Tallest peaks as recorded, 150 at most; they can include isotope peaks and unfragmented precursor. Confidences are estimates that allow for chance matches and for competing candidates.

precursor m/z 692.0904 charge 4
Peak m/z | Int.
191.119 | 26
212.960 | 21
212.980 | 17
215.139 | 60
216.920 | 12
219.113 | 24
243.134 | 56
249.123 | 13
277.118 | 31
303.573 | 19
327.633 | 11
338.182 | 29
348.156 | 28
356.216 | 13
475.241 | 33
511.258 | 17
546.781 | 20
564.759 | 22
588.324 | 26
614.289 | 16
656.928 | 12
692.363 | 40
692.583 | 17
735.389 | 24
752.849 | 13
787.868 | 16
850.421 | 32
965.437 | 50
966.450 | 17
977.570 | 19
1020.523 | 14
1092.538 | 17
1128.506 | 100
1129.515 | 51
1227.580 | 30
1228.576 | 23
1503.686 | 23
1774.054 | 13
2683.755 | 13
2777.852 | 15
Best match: LELVHQGPM[Oxidation]AVAFEVYDDFLHYR [0.99]
Elemental formula: C128H185N31O36S; Monoisotopic mass: 2764.3319 Da; Intensity explained: 75%; Bond coverage: 14 of 22; Observed mass: 2764.332 Da
Peaks accounted for: y2 = 338.182, y3 = 475.241, y4 = 588.324, y5 = 735.389, y6 = 850.421, y7 = 965.437, y8 = 1128.506, y8^2 = 564.759, y9 = 1227.580, y9^2 = 614.289, y11 = 1503.686, y12^2 = 787.868, b2 = 243.134, b3 = 356.216, b9^2 = 511.258, b10 = 1092.538, b10^2 = 546.781, a2 = 215.139, int AF-CO = 191.119, int AF = 219.113, int FE-CO = 249.123, int FE = 277.118, int AFE = 348.156, y8 iso1 = 1129.515, y9 iso1 = 1228.576

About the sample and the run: Sample: Bos taurus. Sample details: strain: German Holstein; material: kidney cortex and medulla; medium: total mixed ration, 15% crude protein. Cleaved with trypsin. MS instrument: Q Exactive HF.